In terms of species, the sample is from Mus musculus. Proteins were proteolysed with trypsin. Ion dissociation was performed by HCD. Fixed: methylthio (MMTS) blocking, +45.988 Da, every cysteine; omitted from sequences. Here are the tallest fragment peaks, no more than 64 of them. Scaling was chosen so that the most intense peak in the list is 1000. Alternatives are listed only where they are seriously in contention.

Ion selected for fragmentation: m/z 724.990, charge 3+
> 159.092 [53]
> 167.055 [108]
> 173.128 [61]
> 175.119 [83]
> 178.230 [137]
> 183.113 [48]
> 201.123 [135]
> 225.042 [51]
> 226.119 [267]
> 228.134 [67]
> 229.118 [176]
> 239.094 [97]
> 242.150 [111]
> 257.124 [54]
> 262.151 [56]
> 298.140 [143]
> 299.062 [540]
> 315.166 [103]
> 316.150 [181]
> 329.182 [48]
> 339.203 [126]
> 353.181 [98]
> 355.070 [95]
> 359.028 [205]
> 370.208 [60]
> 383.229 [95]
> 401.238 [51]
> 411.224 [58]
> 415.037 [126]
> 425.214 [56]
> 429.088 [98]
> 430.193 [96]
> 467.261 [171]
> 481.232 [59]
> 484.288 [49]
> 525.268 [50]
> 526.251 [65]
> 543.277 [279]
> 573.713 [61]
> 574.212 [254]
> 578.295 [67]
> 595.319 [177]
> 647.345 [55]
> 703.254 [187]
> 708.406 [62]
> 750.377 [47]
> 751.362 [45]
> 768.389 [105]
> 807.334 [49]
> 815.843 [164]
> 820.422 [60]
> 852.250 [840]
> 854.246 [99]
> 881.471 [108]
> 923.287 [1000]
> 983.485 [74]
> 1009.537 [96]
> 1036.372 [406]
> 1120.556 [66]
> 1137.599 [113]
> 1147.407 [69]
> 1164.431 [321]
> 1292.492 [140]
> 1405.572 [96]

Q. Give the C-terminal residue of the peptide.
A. Arginine, symbol R.

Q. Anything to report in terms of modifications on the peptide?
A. None.

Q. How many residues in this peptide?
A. Its length is 18 residues.

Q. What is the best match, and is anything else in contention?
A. LDSLNPQLQQLACECYSR
How sure: confident

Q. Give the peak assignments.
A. y1 (175.119), a2 (201.123), internal-PQ (226.119), internal-LN (228.134), b2 (229.118), internal-QL (242.150), internal-QQ (257.124), y2 (262.151), b3-H2O (298.140), internal-SLN (315.166), b3 (316.150), internal-PQL (339.203), internal-QLQ (370.208), b4-H2O (411.224), y3 (425.214), internal-DSLN (430.193), internal-PQLQ (467.261), b5-H2O (525.268), b5-NH3 (526.251), b5 (543.277), y9-H2O++ (573.713), y4 (574.212), internal-PQLQQ (595.319), y5 (703.254), internal-PQLQQL (708.406), b7-H2O (750.377), b7-NH3 (751.362), b7 (768.389), y13-NH3++ (807.334), y13++ (815.843), y6 (852.250), b8 (881.471), y7 (923.287), b9 (1009.537), y8 (1036.372), b10-NH3 (1120.556), b10 (1137.599), y9-NH3 (1147.407), y9 (1164.431), y10 (1292.492), y11 (1405.572)

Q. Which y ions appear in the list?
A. y1, y2, y3, y4, y5, y6, y7, y8, y9, y10, y11 and y13.